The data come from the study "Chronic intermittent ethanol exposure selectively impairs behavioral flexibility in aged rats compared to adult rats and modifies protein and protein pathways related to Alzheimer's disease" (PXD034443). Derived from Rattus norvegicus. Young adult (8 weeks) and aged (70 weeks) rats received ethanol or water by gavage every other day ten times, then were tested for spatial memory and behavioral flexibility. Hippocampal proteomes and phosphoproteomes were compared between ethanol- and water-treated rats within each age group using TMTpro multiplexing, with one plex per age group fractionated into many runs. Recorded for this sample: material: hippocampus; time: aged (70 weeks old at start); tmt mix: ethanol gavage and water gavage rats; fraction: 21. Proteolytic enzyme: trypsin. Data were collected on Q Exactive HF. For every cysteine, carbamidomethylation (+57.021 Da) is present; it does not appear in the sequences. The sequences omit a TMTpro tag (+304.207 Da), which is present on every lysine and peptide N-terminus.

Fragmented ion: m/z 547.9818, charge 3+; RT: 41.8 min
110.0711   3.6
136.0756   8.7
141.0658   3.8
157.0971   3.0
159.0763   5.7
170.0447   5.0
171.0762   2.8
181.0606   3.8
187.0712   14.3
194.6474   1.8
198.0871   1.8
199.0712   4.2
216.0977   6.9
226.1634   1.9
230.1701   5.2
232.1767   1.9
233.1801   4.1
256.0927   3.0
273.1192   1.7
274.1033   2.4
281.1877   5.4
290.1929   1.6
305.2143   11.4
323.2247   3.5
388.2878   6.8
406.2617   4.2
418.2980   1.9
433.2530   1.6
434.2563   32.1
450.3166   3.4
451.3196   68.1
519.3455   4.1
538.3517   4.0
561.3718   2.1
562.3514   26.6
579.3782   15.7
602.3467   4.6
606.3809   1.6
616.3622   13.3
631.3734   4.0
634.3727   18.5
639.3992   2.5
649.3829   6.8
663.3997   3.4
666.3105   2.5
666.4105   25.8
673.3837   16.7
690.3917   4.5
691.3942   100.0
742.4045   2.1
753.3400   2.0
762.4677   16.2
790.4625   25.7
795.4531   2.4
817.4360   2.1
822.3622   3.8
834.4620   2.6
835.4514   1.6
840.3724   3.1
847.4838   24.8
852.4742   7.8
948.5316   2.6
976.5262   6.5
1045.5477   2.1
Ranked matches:
* EISGVGESQK, probability 99%
Modified residues: only the fixed ones; Matched intensity: 82%; Protein: Protein piccolo (Pclo, Q9JKS6); Protein positions: 1531-1540; Neutral mass: 1640.924 Da
Ion assignments: 157.0971 int. GV, 159.0763 int. GE-CO, 187.0712 int. GE, 198.0871 int. SQ-H2O, 216.0977 int. SQ, 226.1634 y1(2+), 256.0927 int. GES-H2O, 274.1033 int. GES, 290.1929 y2(2+), 305.2143 intact tag, 406.2617 a1, 434.2563 b1, 451.3196 y1, 519.3455 a2, 561.3718 y2-H2O, 562.3514 y2-NH3, 579.3782 y2, 606.3809 a3, 616.3622 b3-H2O, 634.3727 b3, 649.3829 y3-NH3, 663.3997 a4, 666.4105 y3, 673.3837 b4-H2O, 691.3942 b4, 762.4677 a5, 790.4625 b5, 795.4531 y4, 834.4620 y5-H2O, 835.4514 y5-NH3, 847.4838 b6, 852.4742 y5, 948.5316 a7, 976.5262 b7, 1045.5477 b8-H2O